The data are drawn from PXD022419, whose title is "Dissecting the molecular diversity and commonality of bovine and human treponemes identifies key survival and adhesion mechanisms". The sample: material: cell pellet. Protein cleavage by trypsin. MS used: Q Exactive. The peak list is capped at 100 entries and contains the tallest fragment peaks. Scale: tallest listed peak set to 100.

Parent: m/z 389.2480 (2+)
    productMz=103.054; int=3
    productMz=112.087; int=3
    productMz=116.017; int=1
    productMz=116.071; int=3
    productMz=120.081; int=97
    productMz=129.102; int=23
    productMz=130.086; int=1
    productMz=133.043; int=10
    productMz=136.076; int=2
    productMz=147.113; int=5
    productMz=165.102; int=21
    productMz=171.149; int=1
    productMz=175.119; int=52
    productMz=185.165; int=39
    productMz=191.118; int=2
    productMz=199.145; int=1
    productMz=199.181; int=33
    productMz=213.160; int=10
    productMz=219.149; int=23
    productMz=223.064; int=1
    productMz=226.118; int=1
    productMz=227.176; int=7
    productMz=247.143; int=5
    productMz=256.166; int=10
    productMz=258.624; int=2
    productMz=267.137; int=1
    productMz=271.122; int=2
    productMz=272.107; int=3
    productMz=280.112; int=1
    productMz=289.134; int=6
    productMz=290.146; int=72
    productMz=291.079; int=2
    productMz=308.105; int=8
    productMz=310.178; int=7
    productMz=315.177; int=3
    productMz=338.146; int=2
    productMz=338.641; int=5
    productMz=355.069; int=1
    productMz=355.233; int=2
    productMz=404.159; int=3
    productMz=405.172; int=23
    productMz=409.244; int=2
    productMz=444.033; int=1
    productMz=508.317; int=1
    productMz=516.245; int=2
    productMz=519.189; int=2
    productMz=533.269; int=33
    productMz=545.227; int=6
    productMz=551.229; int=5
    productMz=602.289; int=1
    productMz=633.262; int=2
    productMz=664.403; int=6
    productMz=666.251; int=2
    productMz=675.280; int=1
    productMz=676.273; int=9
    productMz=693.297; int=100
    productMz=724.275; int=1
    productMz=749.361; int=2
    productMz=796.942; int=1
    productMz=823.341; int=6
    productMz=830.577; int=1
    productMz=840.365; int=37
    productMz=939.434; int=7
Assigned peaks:
- 129.102: y1-H2O
- 310.178: y2
- 664.403: y6
- 147.113: y1
- 409.244: y3
- 136.076: Y immonium
- 130.086: y1-NH3
- 508.317: y4
ID: IGVVVYK, probability 90%
Mods: none; Calculated monoisotopic mass: 776.4796 Da; Error: +2.3 ppm; Bond coverage: 5 of 6; From protein: D-galactose/methyl-galactoside binding periplasmic protein MglB (mglB, A0A0B7GP39); Position in protein: 30-36; Order not fixed by the main ion series: G2-V3
Likely interfering peptide: ILVFC[Carbamidomethyl]KDDR/3 at m/z 389.21, with y1 175.119, b2 227.176, y2 290.146, y3 405.172, y4 533.269, y5 693.297, y6 840.365, y7 939.434